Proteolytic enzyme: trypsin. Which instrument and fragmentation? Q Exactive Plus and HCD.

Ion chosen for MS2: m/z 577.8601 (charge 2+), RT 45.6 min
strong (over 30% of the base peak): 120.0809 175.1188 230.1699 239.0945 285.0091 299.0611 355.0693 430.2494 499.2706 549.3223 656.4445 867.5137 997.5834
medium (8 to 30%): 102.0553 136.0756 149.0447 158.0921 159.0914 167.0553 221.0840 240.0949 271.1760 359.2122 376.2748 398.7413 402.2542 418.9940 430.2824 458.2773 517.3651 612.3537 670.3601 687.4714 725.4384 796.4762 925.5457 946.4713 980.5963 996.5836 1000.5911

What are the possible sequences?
{"(+229.16)-PGDLLAAIR": "very strong, 99%"}

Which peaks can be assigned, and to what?
175.1188 y1; 656.4445 y6; 499.2706 b3; 612.3537 b4; 725.4384 b5; 796.4762 b6; 867.5137 b7; 980.5963 b8; 158.0921 y1-17; 271.1760 y2-17; 230.1699 cleaved tag

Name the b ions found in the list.
b3, b4, b5, b6, b7 and b8.

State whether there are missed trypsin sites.
Missed sites: 0.